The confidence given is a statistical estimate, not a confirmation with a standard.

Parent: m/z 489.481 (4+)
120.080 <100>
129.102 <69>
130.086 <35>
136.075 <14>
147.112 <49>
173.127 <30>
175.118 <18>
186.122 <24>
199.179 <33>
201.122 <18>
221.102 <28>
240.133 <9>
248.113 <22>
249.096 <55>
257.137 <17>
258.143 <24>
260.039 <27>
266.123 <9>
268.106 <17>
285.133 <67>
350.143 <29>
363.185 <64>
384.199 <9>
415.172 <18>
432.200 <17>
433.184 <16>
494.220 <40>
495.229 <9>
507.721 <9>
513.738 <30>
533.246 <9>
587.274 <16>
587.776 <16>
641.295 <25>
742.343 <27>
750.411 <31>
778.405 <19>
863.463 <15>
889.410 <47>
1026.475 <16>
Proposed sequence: QHTTTNVFHFTFMSEK (confidence 0.99)
Monoisotopic mass: 1953.9043 Da
Cleavages seen: 10 of 15
Measured neutral mass: 1953.895 Da
Order not shown by the fragments: Q1-H2, N6-V7, S14-E15
Assignments:
120.080 <100> (F immonium)
129.102 <69> (y1-H2O)
130.086 <35> (y1-NH3)
136.075 <14> (?)
147.112 <49> (y1)
173.127 <30> (?)
175.118 <18> (?)
186.122 <24> (?)
199.179 <33> (?)
201.122 <18> (?)
221.102 <28> (?)
240.133 <9> (?)
248.113 <22> (b2-H2O)
249.096 <55> (b2-NH3)
257.137 <17> (?)
258.143 <24> (y2-H2O)
260.039 <27> (?)
266.123 <9> (b2)
268.106 <17> (?)
285.133 <67> (b5++)
350.143 <29> (b3-NH3)
363.185 <64> (y3)
384.199 <9> (int. VFH)
415.172 <18> (?)
432.200 <17> (int. FHF)
433.184 <16> (?)
494.220 <40> (y4)
495.229 <9> (?)
507.721 <9> (?)
513.738 <30> (y8++)
533.246 <9> (int. FHFT)
587.274 <16> (y9++)
587.776 <16> (y9++ 13C)
641.295 <25> (y5)
742.343 <27> (y6)
750.411 <31> (?)
778.405 <19> (?)
863.463 <15> (?)
889.410 <47> (y7)
1026.475 <16> (y8)

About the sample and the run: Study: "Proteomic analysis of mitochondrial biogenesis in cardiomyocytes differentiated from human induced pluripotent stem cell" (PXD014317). Species listed for the study: Homo sapiens and Mus musculus. Recorded for this sample: material: iPSC-derived cardiomyocytes; time: day 115 of differentiation; extract: mitochondria-enriched protein extract. Enzyme: trypsin. MS/MS acquired on Q Exactive.